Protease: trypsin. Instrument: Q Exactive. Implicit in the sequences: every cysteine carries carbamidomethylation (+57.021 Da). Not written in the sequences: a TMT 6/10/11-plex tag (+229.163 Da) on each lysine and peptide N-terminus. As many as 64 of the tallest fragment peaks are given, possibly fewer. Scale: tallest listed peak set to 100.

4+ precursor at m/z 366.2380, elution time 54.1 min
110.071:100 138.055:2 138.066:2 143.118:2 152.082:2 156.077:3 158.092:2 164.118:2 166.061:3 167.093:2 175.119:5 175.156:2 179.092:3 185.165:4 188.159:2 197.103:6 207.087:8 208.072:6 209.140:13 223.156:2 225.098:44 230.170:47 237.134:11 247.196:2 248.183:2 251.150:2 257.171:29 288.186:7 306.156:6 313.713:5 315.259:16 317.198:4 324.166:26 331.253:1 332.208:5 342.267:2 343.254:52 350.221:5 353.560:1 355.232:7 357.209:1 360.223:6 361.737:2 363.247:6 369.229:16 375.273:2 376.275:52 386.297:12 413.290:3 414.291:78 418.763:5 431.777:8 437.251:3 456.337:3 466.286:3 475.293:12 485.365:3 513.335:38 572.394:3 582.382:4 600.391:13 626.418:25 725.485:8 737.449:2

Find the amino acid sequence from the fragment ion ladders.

The 4+ precursor ion, m/z 366.2380, has neutral mass 1460.923 Da.

y ions, from the C-terminus, starting at water plus a proton (19.018):
y1 376.275: +357.257 = K(+229.16)
y2 513.335: +137.060 = H
y3 626.418: +113.083 = L/I
y4 725.485: +99.067 = V
Gap between the last y ion and the whole peptide (MH+): 736.45 = a gap (residues unknown)

b ladder, read from the N-terminal end, beginning with a proton (1.007):
b1 343.254: +342.247 = L/I with the terminal +229.16
b2 414.291: +71.037 = A
b4 600.391: +186.100 = a gap (could be S + V, in either order)
b5 737.449: +137.058 = H

So far the sequence reads LA[186.100 Da]HVLHK, with masses in place of the unread parts. Mass does not tell L from I, so L stands for either.

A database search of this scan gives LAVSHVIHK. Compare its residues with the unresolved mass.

VS weighs 186.100, for the gap of 186.100.
The whole peptide comes to 1460.923 Da, against 1460.923 measured.

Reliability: 99%
Peak identities:
ion	m/z
immonium H	110.071
internal SH-CO	197.103
internal SH-H2O	207.087
internal HV-CO	209.140
internal IH-CO	223.156
internal SH	225.098
intact tag	230.170
internal HV	237.134
internal IH	251.150
y2++	257.171
y5+++	288.186
internal VSH-H2O	306.156
y3++	313.713
a1	315.259
y6+++	317.198
internal VSH	324.166
b1	343.254
y7+++	350.221
b5-H2O++	360.223
parent-H2O++++	361.737
y4++	363.247
b5++	369.229
y1	376.275
a2	386.297
b2	414.291
b6++	418.763
y5++	431.777
internal SHVI	437.251
y6-H2O++	466.286
y6++	475.293
a3	485.365
y2	513.335
a4	572.394
b4-H2O	582.382
b4	600.391
y3	626.418
y4	725.485
b5	737.449